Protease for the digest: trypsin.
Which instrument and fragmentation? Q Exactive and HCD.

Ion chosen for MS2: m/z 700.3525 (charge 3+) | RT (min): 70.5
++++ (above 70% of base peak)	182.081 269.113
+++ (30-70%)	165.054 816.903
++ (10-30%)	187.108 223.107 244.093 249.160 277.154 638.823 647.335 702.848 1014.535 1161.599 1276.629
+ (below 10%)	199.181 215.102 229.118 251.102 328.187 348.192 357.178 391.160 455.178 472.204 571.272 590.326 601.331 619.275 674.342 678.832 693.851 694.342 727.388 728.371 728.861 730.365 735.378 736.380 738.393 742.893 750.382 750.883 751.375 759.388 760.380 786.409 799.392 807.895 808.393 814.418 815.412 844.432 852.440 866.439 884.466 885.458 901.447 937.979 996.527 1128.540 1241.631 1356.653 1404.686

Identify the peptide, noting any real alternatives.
{"YLAK[GG]HSSIFDQLDVVSY": 0.99}

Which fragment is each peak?
| m/z | ion |
|---|---|
| 182.081 | y1 |
| 269.113 | y2 |
| 277.154 | b2 |
| 348.192 | b3 |
| 590.326 | b4 |
| 727.388 | b5 |
| 814.418 | b6 |
| 901.447 | b7 |
| 1014.535 | b8 |
| 1161.599 | b9 |
| 1276.629 | b10 |
| 638.823 | b10^2 |
| 1404.686 | b11 |
| 702.848 | b11^2 |
| 759.388 | b12^2 |
| 816.903 | b13^2 |
| 866.439 | b14^2 |
| 251.102 | y2-18 |
| 996.527 | b8-18 |
| 750.382 | b12-18^2 |
| 750.883 | b12-17^2 |
| 807.895 | b13-18^2 |
| 808.393 | b13-17^2 |
| 249.160 | a2 |
| 694.342 | parent-18^3 |
| 187.108 | int(VS) |
| 215.102 | int(DV) |
| 229.118 | int(LD) |
| 244.093 | int(DQ) |
| 328.187 | int(LDV) |
| 357.178 | int(DQL) |
| 391.160 | int(FDQ) |
| 472.204 | int(DQLD) |

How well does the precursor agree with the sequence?
The calculated m/z comes out at 700.3530, for an error of -0.7 ppm.

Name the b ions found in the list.
b2, b3, b4, b5, b6, b7, b8, b9, b10, b11, b12, b13 and b14.

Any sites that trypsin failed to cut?
Missed sites: 0.

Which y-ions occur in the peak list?
y1 and y2.